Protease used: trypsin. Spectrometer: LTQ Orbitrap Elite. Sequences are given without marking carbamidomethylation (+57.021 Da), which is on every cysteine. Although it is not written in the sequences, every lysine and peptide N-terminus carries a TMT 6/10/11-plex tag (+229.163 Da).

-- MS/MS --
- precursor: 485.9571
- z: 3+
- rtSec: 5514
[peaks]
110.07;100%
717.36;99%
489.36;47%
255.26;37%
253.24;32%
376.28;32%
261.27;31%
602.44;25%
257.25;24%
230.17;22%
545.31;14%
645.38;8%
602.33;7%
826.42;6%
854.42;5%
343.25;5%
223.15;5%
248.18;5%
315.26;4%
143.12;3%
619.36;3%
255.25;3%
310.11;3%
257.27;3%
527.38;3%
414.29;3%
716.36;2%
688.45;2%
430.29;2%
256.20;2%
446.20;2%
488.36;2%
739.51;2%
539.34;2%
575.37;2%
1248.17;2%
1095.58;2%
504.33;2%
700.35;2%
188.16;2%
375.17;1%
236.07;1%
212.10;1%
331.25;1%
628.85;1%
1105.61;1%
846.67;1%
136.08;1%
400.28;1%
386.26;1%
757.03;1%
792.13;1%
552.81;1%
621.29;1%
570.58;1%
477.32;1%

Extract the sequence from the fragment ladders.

In neutral form, the 3+ precursor at m/z 485.9571 has a mass of 1454.849 Da.

Series: y; read from: C-terminus; start: water plus a proton (19.018):
y1 376.28: +357.26 = K(+229.16)
y2 489.36: +113.08 = L/I
y3 602.44: +113.08 = L/I
y4 739.51: +137.07 = H
Final y -> MH+: 716.35 = a gap of unknown composition

b series, read from the N-terminus, starting from a proton (1.007):
b1 343.25: +342.24 = L/I with the terminal +229.16
b2 430.29: +87.04 = S
b3 545.31: +115.02 = maybe D
b4 602.33: +57.02 = G
b5 717.36: +115.03 = D
b6 854.42: +137.06 = H
The last b ion falls 583.43 short of MH+ minus water, which corresponds to a gap of unknown composition

These singly charged ions give only part of the sequence: LS<gap 115.02>GDHLLK. L is written for L/I.

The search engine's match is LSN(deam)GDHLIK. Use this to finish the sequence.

Gap 115.02 -> N(deam) (115.027)
Total: 1454.850 Da calculated, 1454.849 Da from the precursor.

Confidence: 99%
Peak identities: 110.07 Imm-H; 717.36 b5; 489.36 y2; 376.28 y1; 602.44 y3; 230.17 whole tag; 545.31 b3; 602.33 b4; 826.42 a6; 854.42 b6; 343.25 b1; 315.26 a1; 310.11 int GDH; 430.29 b2; 739.51 y4